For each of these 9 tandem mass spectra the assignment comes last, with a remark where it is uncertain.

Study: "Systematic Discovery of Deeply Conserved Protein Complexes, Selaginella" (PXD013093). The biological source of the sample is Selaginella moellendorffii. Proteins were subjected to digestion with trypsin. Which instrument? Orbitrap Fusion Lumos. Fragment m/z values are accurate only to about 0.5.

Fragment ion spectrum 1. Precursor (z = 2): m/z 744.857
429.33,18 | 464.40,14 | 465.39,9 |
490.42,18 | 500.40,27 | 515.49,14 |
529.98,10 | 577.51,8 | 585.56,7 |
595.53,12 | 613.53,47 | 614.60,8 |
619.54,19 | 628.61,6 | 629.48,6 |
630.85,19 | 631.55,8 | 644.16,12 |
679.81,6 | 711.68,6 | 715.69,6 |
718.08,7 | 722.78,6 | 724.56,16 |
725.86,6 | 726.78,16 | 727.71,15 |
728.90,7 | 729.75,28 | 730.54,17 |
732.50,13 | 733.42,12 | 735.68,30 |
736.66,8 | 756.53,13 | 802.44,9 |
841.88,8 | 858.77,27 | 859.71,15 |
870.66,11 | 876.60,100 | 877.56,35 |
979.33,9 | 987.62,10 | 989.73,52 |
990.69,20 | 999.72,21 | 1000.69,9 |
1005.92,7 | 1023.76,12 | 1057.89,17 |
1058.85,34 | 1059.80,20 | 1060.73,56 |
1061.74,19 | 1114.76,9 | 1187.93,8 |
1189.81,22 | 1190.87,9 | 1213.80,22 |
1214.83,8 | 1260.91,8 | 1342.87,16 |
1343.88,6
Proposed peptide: DLAEAIEQEDVEK
Reliability: 0.99
Close rivals: -
Modifications: none | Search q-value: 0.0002
Assigned peaks:
429.33,18 [b4] | 464.40,14 [?] | 465.39,9 [?] |
490.42,18 [y4] | 500.40,27 [b5] | 515.49,14 [?] |
529.98,10 [?] | 577.51,8 [?] | 585.56,7 [a6] |
595.53,12 [b6-H2O or y10++] | 613.53,47 [b6] | 614.60,8 [b6 M+1] |
619.54,19 [y5] | 628.61,6 [?] | 629.48,6 [?] |
630.85,19 [?] | 631.55,8 [?] | 644.16,12 [?] |
679.81,6 [?] | 711.68,6 [?] | 715.69,6 [?] |
718.08,7 [?] | 722.78,6 [?] | 724.56,16 [b7-H2O] |
725.86,6 [?] | 726.78,16 [?] | 727.71,15 [?] |
728.90,7 [?] | 729.75,28 [?] | 730.54,17 [?] |
732.50,13 [?] | 733.42,12 [?] | 735.68,30 [?] |
736.66,8 [?] | 756.53,13 [?] | 802.44,9 [?] |
841.88,8 [?] | 858.77,27 [?] | 859.71,15 [?] |
870.66,11 [b8] | 876.60,100 [y7] | 877.56,35 [y7 M+1] |
979.33,9 [?] | 987.62,10 [?] | 989.73,52 [y8] |
990.69,20 [y8 M+1] | 999.72,21 [b9] | 1000.69,9 [b9 M+1] |
1005.92,7 [?] | 1023.76,12 [?] | 1057.89,17 [?] |
1058.85,34 [?] | 1059.80,20 [?] | 1060.73,56 [y9] |
1061.74,19 [y9 M+1] | 1114.76,9 [b10] | 1187.93,8 [?] |
1189.81,22 [y10] | 1190.87,9 [y10 M+1] | 1213.80,22 [b11] |
1214.83,8 [b11 M+1] | 1260.91,8 [y11] | 1342.87,16 [b12] |
1343.88,6 [b12 M+1]

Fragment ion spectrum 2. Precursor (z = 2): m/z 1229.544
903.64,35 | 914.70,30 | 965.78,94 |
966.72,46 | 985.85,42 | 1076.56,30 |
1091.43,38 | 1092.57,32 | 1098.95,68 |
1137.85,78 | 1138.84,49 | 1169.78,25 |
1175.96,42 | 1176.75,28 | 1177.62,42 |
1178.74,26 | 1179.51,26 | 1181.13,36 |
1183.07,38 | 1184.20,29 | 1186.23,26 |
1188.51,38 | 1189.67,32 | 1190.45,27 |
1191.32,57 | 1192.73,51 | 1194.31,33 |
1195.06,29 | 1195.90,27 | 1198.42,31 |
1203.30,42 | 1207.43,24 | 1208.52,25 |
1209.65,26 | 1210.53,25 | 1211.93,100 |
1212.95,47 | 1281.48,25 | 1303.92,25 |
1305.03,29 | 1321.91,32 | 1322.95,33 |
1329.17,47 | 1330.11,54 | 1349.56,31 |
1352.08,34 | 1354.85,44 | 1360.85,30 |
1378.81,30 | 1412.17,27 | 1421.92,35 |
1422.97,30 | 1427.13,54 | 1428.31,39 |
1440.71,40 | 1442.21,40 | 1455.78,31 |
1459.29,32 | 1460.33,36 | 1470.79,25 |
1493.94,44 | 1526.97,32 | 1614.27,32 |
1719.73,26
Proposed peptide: YLYFMM(+15.99)GDGGGIGDPFNFAQNK
Reliability: 0.50
Close rivals: YLYFM(+15.99)MGDGGGIGDPFNFAQNK (0.40)
Assigned peaks, assuming the first:
903.64,35 [?] | 914.70,30 [?] | 965.78,94 [y8] |
966.72,46 [y8 M+1] | 985.85,42 [?] | 1076.56,30 [b9-H2O] |
1091.43,38 [?] | 1092.57,32 [?] | 1098.95,68 [?] |
1137.85,78 [y10] | 1138.84,49 [y10 M+1] | 1169.78,25 [?] |
1175.96,42 [?] | 1176.75,28 [?] | 1177.62,42 [?] |
1178.74,26 [?] | 1179.51,26 [?] | 1181.13,36 [?] |
1183.07,38 [?] | 1184.20,29 [?] | 1186.23,26 [?] |
1188.51,38 [?] | 1189.67,32 [?] | 1190.45,27 [?] |
1191.32,57 [?] | 1192.73,51 [?] | 1194.31,33 [?] |
1195.06,29 [?] | 1195.90,27 [?] | 1198.42,31 [?] |
1203.30,42 [?] | 1207.43,24 [?] | 1208.52,25 [b11] |
1209.65,26 [?] | 1210.53,25 [?] | 1211.93,100 [?] |
1212.95,47 [?] | 1281.48,25 [?] | 1303.92,25 [b12-H2O] |
1305.03,29 [?] | 1321.91,32 [b12] | 1322.95,33 [b12 M+1] |
1329.17,47 [?] | 1330.11,54 [?] | 1349.56,31 [?] |
1352.08,34 [?] | 1354.85,44 [?] | 1360.85,30 [b13-H2O] |
1378.81,30 [b13] | 1412.17,27 [?] | 1421.92,35 [y14] |
1422.97,30 [y14 M+1] | 1427.13,54 [?] | 1428.31,39 [?] |
1440.71,40 [?] | 1442.21,40 [?] | 1455.78,31 [?] |
1459.29,32 [?] | 1460.33,36 [?] | 1470.79,25 [?] |
1493.94,44 [b14] | 1526.97,32 [?] | 1614.27,32 [?] |
1719.73,26 [?]

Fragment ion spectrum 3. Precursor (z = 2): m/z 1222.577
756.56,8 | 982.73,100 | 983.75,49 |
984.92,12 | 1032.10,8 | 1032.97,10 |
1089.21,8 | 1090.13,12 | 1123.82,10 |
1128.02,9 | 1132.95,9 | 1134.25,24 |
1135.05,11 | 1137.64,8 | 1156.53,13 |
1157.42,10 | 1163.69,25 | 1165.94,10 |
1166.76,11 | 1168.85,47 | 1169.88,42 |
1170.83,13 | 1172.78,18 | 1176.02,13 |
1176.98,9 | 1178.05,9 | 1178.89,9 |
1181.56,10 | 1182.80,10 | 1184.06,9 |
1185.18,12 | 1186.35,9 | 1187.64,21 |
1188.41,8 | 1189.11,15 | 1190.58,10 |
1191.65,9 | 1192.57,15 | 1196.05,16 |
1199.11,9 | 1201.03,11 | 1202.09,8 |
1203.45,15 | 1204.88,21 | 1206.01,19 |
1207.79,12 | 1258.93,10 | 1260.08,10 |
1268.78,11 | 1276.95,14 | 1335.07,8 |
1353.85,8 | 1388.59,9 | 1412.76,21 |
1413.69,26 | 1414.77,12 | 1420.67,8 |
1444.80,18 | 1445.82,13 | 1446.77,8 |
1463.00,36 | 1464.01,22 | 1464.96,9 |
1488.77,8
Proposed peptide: LDYSLAQQEDIWPESPSYFR
Reliability: 0.90
Close rivals: -
Modifications: none | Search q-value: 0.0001 | Species: Selaginella moellendorffii
Assigned peaks:
756.56,8 [y6] | 982.73,100 [y8] | 983.75,49 [y8 M+1] |
984.92,12 [?] | 1032.10,8 [?] | 1032.97,10 [?] |
1089.21,8 [?] | 1090.13,12 [?] | 1123.82,10 [?] |
1128.02,9 [?] | 1132.95,9 [?] | 1134.25,24 [?] |
1135.05,11 [?] | 1137.64,8 [?] | 1156.53,13 [?] |
1157.42,10 [?] | 1163.69,25 [b10] | 1165.94,10 [?] |
1166.76,11 [?] | 1168.85,47 [y9] | 1169.88,42 [y9 M+1] |
1170.83,13 [?] | 1172.78,18 [?] | 1176.02,13 [?] |
1176.98,9 [?] | 1178.05,9 [?] | 1178.89,9 [?] |
1181.56,10 [?] | 1182.80,10 [?] | 1184.06,9 [?] |
1185.18,12 [?] | 1186.35,9 [?] | 1187.64,21 [?] |
1188.41,8 [?] | 1189.11,15 [?] | 1190.58,10 [?] |
1191.65,9 [?] | 1192.57,15 [?] | 1196.05,16 [?] |
1199.11,9 [?] | 1201.03,11 [?] | 1202.09,8 [?] |
1203.45,15 [?] | 1204.88,21 [?] | 1206.01,19 [?] |
1207.79,12 [?] | 1258.93,10 [b11-H2O] | 1260.08,10 [b11-H2O M+1] |
1268.78,11 [?] | 1276.95,14 [b11] | 1335.07,8 [?] |
1353.85,8 [?] | 1388.59,9 [?] | 1412.76,21 [?] |
1413.69,26 [?] | 1414.77,12 [?] | 1420.67,8 [?] |
1444.80,18 [?] | 1445.82,13 [?] | 1446.77,8 [?] |
1463.00,36 [b12] | 1464.01,22 [b12 M+1] | 1464.96,9 [?] |
1488.77,8 [?]

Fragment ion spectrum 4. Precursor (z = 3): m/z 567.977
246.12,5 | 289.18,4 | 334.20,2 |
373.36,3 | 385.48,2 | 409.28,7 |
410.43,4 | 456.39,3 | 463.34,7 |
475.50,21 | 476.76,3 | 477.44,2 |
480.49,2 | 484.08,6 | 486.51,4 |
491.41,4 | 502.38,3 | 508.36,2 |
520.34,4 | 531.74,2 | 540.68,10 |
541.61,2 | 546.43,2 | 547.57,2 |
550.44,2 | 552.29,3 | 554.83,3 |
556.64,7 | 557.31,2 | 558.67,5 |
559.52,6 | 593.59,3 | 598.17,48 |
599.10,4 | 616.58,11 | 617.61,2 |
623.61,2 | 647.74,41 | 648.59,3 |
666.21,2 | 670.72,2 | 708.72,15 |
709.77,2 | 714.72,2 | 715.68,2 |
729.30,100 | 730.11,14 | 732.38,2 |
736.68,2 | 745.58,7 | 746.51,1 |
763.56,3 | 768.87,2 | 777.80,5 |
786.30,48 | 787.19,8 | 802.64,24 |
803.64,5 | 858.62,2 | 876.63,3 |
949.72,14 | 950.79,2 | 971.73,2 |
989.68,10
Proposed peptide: MNYVDLFLIHAPLR
Reliability: 0.99
Close rivals: -
Modifications: none | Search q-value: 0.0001
Assigned peaks:
246.12,5 [b2] | 289.18,4 [?] | 334.20,2 [?] |
373.36,3 [?] | 385.48,2 [?] | 409.28,7 [b3] |
410.43,4 [?] | 456.39,3 [y4] | 463.34,7 [?] |
475.50,21 [y8-NH3++] | 476.76,3 [?] | 477.44,2 [?] |
480.49,2 [?] | 484.08,6 [?] | 486.51,4 [?] |
491.41,4 [?] | 502.38,3 [?] | 508.36,2 [b4] |
520.34,4 [?] | 531.74,2 [?] | 540.68,10 [y9++] |
541.61,2 [?] | 546.43,2 [?] | 547.57,2 [?] |
550.44,2 [?] | 552.29,3 [?] | 554.83,3 [?] |
556.64,7 [?] | 557.31,2 [?] | 558.67,5 [?] |
559.52,6 [?] | 593.59,3 [?] | 598.17,48 [y10++] |
599.10,4 [?] | 616.58,11 [?] | 617.61,2 [?] |
623.61,2 [?] | 647.74,41 [y11++] | 648.59,3 [?] |
666.21,2 [?] | 670.72,2 [?] | 708.72,15 [?] |
709.77,2 [?] | 714.72,2 [?] | 715.68,2 [?] |
729.30,100 [y12++] | 730.11,14 [?] | 732.38,2 [?] |
736.68,2 [?] | 745.58,7 [?] | 746.51,1 [?] |
763.56,3 [?] | 768.87,2 [?] | 777.80,5 [?] |
786.30,48 [y13++] | 787.19,8 [?] | 802.64,24 [y7-NH3] |
803.64,5 [y7-NH3 M+1] | 858.62,2 [?] | 876.63,3 [?] |
949.72,14 [?] | 950.79,2 [?] | 971.73,2 [?] |
989.68,10 [?]

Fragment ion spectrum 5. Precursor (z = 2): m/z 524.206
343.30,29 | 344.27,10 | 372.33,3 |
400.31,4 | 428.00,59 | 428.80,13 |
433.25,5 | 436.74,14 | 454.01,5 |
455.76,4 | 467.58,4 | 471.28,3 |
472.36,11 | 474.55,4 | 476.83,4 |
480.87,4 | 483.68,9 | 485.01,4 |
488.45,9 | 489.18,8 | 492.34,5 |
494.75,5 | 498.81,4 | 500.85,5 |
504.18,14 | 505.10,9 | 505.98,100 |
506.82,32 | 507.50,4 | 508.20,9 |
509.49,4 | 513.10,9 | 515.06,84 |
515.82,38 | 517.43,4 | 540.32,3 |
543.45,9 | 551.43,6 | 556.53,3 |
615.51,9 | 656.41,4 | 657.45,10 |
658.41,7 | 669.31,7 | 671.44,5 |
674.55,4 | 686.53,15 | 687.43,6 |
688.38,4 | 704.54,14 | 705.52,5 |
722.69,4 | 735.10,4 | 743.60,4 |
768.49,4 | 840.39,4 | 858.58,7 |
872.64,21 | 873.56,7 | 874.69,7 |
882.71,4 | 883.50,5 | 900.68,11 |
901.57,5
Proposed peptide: (+42.01)-M(+15.99)DGATDDHK
Reliability: 0.95
Close rivals: -
Modifications: acetylation on the N-terminus and oxidation on M1 | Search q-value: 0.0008
Assigned peaks:
343.30,29 [?] | 344.27,10 [?] | 372.33,3 [?] |
400.31,4 [?] | 428.00,59 [?] | 428.80,13 [?] |
433.25,5 [b4] | 436.74,14 [?] | 454.01,5 [?] |
455.76,4 [?] | 467.58,4 [?] | 471.28,3 [?] |
472.36,11 [?] | 474.55,4 [?] | 476.83,4 [?] |
480.87,4 [?] | 483.68,9 [?] | 485.01,4 [?] |
488.45,9 [?] | 489.18,8 [?] | 492.34,5 [?] |
494.75,5 [?] | 498.81,4 [?] | 500.85,5 [?] |
504.18,14 [?] | 505.10,9 [?] | 505.98,100 [?] |
506.82,32 [?] | 507.50,4 [?] | 508.20,9 [?] |
509.49,4 [?] | 513.10,9 [?] | 515.06,84 [parent-H2O++] |
515.82,38 [?] | 517.43,4 [?] | 540.32,3 [?] |
543.45,9 [?] | 551.43,6 [?] | 556.53,3 [?] |
615.51,9 [y5] | 656.41,4 [?] | 657.45,10 [?] |
658.41,7 [?] | 669.31,7 [y6-NH3] | 671.44,5 [?] |
674.55,4 [?] | 686.53,15 [y6] | 687.43,6 [y6 M+1] |
688.38,4 [?] | 704.54,14 [?] | 705.52,5 [?] |
722.69,4 [?] | 735.10,4 [?] | 743.60,4 [?] |
768.49,4 [?] | 840.39,4 [y8-H2O] | 858.58,7 [?] |
872.64,21 [?] | 873.56,7 [?] | 874.69,7 [?] |
882.71,4 [?] | 883.50,5 [?] | 900.68,11 [?] |
901.57,5 [?]

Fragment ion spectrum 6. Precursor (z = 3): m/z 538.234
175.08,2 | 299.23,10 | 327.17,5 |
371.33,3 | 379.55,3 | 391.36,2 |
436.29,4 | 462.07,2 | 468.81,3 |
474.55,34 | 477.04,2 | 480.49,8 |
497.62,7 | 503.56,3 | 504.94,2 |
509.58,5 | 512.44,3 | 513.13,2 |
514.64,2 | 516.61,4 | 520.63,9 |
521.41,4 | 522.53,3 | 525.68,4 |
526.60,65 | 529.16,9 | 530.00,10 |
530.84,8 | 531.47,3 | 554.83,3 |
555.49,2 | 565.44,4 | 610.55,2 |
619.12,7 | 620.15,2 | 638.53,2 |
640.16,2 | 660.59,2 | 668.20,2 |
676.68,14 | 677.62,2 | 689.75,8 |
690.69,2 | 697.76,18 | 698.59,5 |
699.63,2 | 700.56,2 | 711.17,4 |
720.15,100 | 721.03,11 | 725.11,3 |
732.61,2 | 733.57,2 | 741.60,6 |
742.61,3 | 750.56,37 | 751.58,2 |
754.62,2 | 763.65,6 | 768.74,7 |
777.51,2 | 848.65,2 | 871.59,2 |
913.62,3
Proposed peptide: SSSDQDAFAHADFSK
Reliability: 0.99
Close rivals: -
Modifications: none | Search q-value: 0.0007
Assigned peaks:
175.08,2 [?] | 299.23,10 [?] | 327.17,5 [?] |
371.33,3 [?] | 379.55,3 [?] | 391.36,2 [?] |
436.29,4 [?] | 462.07,2 [?] | 468.81,3 [?] |
474.55,34 [?] | 477.04,2 [?] | 480.49,8 [y13+++] |
497.62,7 [?] | 503.56,3 [?] | 504.94,2 [?] |
509.58,5 [?] | 512.44,3 [?] | 513.13,2 [?] |
514.64,2 [?] | 516.61,4 [?] | 520.63,9 [?] |
521.41,4 [?] | 522.53,3 [?] | 525.68,4 [?] |
526.60,65 [?] | 529.16,9 [?] | 530.00,10 [?] |
530.84,8 [?] | 531.47,3 [?] | 554.83,3 [y10++] |
555.49,2 [?] | 565.44,4 [?] | 610.55,2 [?] |
619.12,7 [?] | 620.15,2 [?] | 638.53,2 [?] |
640.16,2 [?] | 660.59,2 [?] | 668.20,2 [?] |
676.68,14 [y12++] | 677.62,2 [?] | 689.75,8 [?] |
690.69,2 [?] | 697.76,18 [?] | 698.59,5 [?] |
699.63,2 [?] | 700.56,2 [?] | 711.17,4 [?] |
720.15,100 [y13++] | 721.03,11 [?] | 725.11,3 [?] |
732.61,2 [?] | 733.57,2 [?] | 741.60,6 [?] |
742.61,3 [?] | 750.56,37 [?] | 751.58,2 [?] |
754.62,2 [?] | 763.65,6 [?] | 768.74,7 [?] |
777.51,2 [?] | 848.65,2 [?] | 871.59,2 [?] |
913.62,3 [?]

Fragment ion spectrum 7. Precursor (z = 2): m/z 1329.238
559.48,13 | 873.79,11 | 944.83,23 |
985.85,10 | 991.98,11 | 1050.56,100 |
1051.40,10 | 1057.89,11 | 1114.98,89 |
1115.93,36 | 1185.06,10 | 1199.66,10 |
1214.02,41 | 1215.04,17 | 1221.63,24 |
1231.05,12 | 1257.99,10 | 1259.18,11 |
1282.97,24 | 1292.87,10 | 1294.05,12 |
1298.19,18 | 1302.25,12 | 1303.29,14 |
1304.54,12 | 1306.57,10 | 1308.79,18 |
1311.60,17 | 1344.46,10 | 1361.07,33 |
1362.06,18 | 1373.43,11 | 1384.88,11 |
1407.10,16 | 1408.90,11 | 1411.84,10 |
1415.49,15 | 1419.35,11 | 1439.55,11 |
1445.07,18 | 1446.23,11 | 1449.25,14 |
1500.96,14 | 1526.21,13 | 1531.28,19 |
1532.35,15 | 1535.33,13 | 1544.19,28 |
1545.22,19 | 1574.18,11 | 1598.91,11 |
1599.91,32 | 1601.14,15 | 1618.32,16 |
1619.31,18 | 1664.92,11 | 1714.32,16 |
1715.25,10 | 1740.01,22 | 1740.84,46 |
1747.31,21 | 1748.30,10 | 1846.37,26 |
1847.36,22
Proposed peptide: SINMIPGVVESGLFVGIANTVLVATR
Reliability: 0.90
Close rivals: -
Modifications: none | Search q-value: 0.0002
Assigned peaks:
559.48,13 [b5 or y5] | 873.79,11 [y8] | 944.83,23 [y9] |
985.85,10 [?] | 991.98,11 [?] | 1050.56,100 [y21++] |
1051.40,10 [?] | 1057.89,11 [y10] | 1114.98,89 [y11] |
1115.93,36 [y11 M+1] | 1185.06,10 [?] | 1199.66,10 [?] |
1214.02,41 [y12] | 1215.04,17 [y12 M+1] | 1221.63,24 [?] |
1231.05,12 [?] | 1257.99,10 [?] | 1259.18,11 [?] |
1282.97,24 [?] | 1292.87,10 [?] | 1294.05,12 [?] |
1298.19,18 [?] | 1302.25,12 [?] | 1303.29,14 [?] |
1304.54,12 [?] | 1306.57,10 [?] | 1308.79,18 [?] |
1311.60,17 [?] | 1344.46,10 [?] | 1361.07,33 [y13] |
1362.06,18 [y13 M+1] | 1373.43,11 [?] | 1384.88,11 [?] |
1407.10,16 [?] | 1408.90,11 [?] | 1411.84,10 [?] |
1415.49,15 [?] | 1419.35,11 [?] | 1439.55,11 [?] |
1445.07,18 [b14] | 1446.23,11 [b14 M+1] | 1449.25,14 [?] |
1500.96,14 [?] | 1526.21,13 [?] | 1531.28,19 [y15] |
1532.35,15 [y15 M+1] | 1535.33,13 [?] | 1544.19,28 [b15] |
1545.22,19 [b15 M+1] | 1574.18,11 [?] | 1598.91,11 [?] |
1599.91,32 [?] | 1601.14,15 [?] | 1618.32,16 [y16] |
1619.31,18 [y16 M+1] | 1664.92,11 [?] | 1714.32,16 [b17] |
1715.25,10 [b17 M+1] | 1740.01,22 [?] | 1740.84,46 [?] |
1747.31,21 [y17] | 1748.30,10 [y17 M+1] | 1846.37,26 [y18] |
1847.36,22 [y18 M+1]

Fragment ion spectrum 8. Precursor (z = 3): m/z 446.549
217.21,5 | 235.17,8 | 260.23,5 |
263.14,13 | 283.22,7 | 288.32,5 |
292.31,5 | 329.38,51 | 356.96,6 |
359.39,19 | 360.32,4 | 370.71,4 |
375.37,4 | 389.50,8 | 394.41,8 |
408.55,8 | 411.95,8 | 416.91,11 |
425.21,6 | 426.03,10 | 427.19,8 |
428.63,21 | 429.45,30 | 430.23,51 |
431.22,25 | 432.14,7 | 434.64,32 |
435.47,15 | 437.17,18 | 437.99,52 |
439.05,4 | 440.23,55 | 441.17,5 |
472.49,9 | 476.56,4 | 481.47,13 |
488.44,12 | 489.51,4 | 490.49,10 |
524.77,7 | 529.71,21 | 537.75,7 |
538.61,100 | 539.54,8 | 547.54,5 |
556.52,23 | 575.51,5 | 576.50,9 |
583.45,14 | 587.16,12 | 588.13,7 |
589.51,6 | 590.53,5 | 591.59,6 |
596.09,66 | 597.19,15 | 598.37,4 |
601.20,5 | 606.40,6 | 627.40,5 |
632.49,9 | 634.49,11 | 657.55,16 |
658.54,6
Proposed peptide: FDNEKDTEAIR
Reliability: 0.99
Close rivals: -
Modifications: none | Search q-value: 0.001
Assigned peaks:
217.21,5 [?] | 235.17,8 [a2] | 260.23,5 [?] |
263.14,13 [b2] | 283.22,7 [?] | 288.32,5 [y2] |
292.31,5 [?] | 329.38,51 [?] | 356.96,6 [?] |
359.39,19 [y3] | 360.32,4 [?] | 370.71,4 [?] |
375.37,4 [b6++] | 389.50,8 [?] | 394.41,8 [?] |
408.55,8 [?] | 411.95,8 [?] | 416.91,11 [y7++ or b7-H2O++] |
425.21,6 [?] | 426.03,10 [b7++] | 427.19,8 [?] |
428.63,21 [?] | 429.45,30 [?] | 430.23,51 [?] |
431.22,25 [?] | 432.14,7 [?] | 434.64,32 [?] |
435.47,15 [?] | 437.17,18 [?] | 437.99,52 [?] |
439.05,4 [?] | 440.23,55 [?] | 441.17,5 [?] |
472.49,9 [?] | 476.56,4 [?] | 481.47,13 [y8++ or b8-H2O++] |
488.44,12 [y4] | 489.51,4 [y4 M+1] | 490.49,10 [b8++] |
524.77,7 [?] | 529.71,21 [?] | 537.75,7 [?] |
538.61,100 [y9++] | 539.54,8 [?] | 547.54,5 [?] |
556.52,23 [?] | 575.51,5 [?] | 576.50,9 [?] |
583.45,14 [?] | 587.16,12 [?] | 588.13,7 [?] |
589.51,6 [y5] | 590.53,5 [?] | 591.59,6 [?] |
596.09,66 [y10++] | 597.19,15 [?] | 598.37,4 [?] |
601.20,5 [?] | 606.40,6 [?] | 627.40,5 [?] |
632.49,9 [?] | 634.49,11 [b5] | 657.55,16 [?] |
658.54,6 [?]

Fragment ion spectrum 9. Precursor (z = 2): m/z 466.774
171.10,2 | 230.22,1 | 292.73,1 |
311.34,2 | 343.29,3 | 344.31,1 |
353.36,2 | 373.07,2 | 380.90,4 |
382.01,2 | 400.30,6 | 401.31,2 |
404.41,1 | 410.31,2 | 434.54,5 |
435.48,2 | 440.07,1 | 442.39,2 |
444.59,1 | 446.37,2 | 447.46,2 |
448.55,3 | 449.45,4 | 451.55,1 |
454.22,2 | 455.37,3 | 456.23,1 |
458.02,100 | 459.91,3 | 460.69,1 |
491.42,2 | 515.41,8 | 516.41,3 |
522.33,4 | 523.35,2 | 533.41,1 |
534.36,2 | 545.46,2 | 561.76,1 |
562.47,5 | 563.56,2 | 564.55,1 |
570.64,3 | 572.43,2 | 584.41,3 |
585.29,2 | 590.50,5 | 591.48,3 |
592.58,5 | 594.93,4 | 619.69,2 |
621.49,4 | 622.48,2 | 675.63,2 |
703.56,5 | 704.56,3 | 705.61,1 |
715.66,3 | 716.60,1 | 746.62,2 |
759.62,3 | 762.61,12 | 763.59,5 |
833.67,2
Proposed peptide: VASLASGSIK
Reliability: 0.98
Close rivals: -
Modifications: none | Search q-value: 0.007
Assigned peaks:
171.10,2 [?] | 230.22,1 [?] | 292.73,1 [?] |
311.34,2 [?] | 343.29,3 [a4] | 344.31,1 [?] |
353.36,2 [?] | 373.07,2 [?] | 380.90,4 [?] |
382.01,2 [?] | 400.30,6 [?] | 401.31,2 [?] |
404.41,1 [?] | 410.31,2 [?] | 434.54,5 [?] |
435.48,2 [?] | 440.07,1 [?] | 442.39,2 [b5] |
444.59,1 [?] | 446.37,2 [?] | 447.46,2 [?] |
448.55,3 [?] | 449.45,4 [?] | 451.55,1 [?] |
454.22,2 [?] | 455.37,3 [?] | 456.23,1 [?] |
458.02,100 [parent-H2O++] | 459.91,3 [?] | 460.69,1 [?] |
491.42,2 [y5] | 515.41,8 [?] | 516.41,3 [?] |
522.33,4 [?] | 523.35,2 [?] | 533.41,1 [?] |
534.36,2 [?] | 545.46,2 [?] | 561.76,1 [?] |
562.47,5 [y6] | 563.56,2 [y6 M+1] | 564.55,1 [?] |
570.64,3 [?] | 572.43,2 [?] | 584.41,3 [?] |
585.29,2 [?] | 590.50,5 [?] | 591.48,3 [?] |
592.58,5 [?] | 594.93,4 [?] | 619.69,2 [?] |
621.49,4 [?] | 622.48,2 [?] | 675.63,2 [?] |
703.56,5 [?] | 704.56,3 [?] | 705.61,1 [?] |
715.66,3 [?] | 716.60,1 [?] | 746.62,2 [?] |
759.62,3 [?] | 762.61,12 [y8] | 763.59,5 [y8 M+1] |
833.67,2 [?]